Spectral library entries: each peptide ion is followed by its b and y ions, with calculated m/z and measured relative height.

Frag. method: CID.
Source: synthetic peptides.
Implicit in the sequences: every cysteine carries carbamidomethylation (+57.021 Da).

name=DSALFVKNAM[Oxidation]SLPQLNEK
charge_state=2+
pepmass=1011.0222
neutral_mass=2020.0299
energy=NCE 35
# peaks
> 387.187 [35] b4
> 390.198 [70] y3
> 503.282 [70] y4
> 534.256 [105] b5
> 631.341 [18] y5
> 633.324 [105] b6
> 694.864 [53] y12(2+)
> 695.855 [35] b13(2+)
> 728.394 [999] y6
> 744.398 [70] y13(2+)
> 761.419 [53] b7
> 817.932 [105] y14(2+)
> 841.478 [105] y7
> 874.474 [70] y15(2+)
> 875.462 [88] b8
> 909.993 [35] y16(2+)
> 928.510 [175] y8
> 937.969 [18] b17(2+)
> 946.499 [70] b9
> 953.509 [298] y17(2+)
> 1075.545 [88] y9
> 1093.535 [53] b10
> 1146.582 [105] y10
> 1180.567 [35] b11
> 1260.625 [315] y11
> 1293.651 [280] b12
> 1388.720 [193] y12
> 1390.703 [70] b13
> 1487.789 [70] y13
> 1518.762 [35] b14
> 1631.846 [53] b15
> 1634.857 [35] y14
//

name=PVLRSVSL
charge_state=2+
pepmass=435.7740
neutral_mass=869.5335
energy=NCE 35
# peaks
> 132.102 [60] y1
> 197.128 [250] b2
> 219.134 [300] y2
> 233.660 [10] b4(2+)
> 277.176 [40] b5(2+)
> 310.213 [30] b3
> 318.202 [40] y3
> 326.711 [170] b6(2+)
> 370.227 [430] b7(2+)
> 387.248 [10] y7(2+)
> 405.234 [20] y4
> 466.314 [60] b4
> 553.346 [60] b5
> 561.336 [120] y5
> 652.414 [460] b6
> 674.420 [999] y6
> 739.446 [240] b7
> 773.488 [150] y7
//

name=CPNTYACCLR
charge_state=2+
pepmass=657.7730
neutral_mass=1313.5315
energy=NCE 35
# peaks
> 258.091 [90] b2
> 288.203 [40] y2
> 372.134 [120] b3
> 421.686 [20] y6(2+)
> 448.234 [160] y3
> 472.210 [20] y7(2+)
> 473.181 [170] b4
> 529.231 [120] y8(2+)
> 577.758 [280] y9(2+)
> 608.264 [529] y4
> 636.245 [160] b5
> 679.301 [999] y5
> 707.282 [90] b6
> 842.365 [999] y6
> 867.312 [20] b7
> 943.412 [390] y7
> 1057.455 [360] y8
> 1140.427 [40] b9
> 1154.508 [20] y9
//

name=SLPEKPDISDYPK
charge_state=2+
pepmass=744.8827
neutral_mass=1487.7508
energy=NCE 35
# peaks
> 244.166 [20] y2
> 407.229 [70] y3
> 531.777 [60] y9(2+)
> 609.288 [20] y5
> 644.825 [999] y11(2+)
> 701.367 [20] y12(2+)
> 722.372 [60] y6
> 767.393 [20] b7
> 934.452 [310] y8
> 1062.547 [40] y9
> 1082.536 [60] b10
> 1191.589 [10] y10
> 1245.600 [30] b11
> 1288.642 [50] y11
//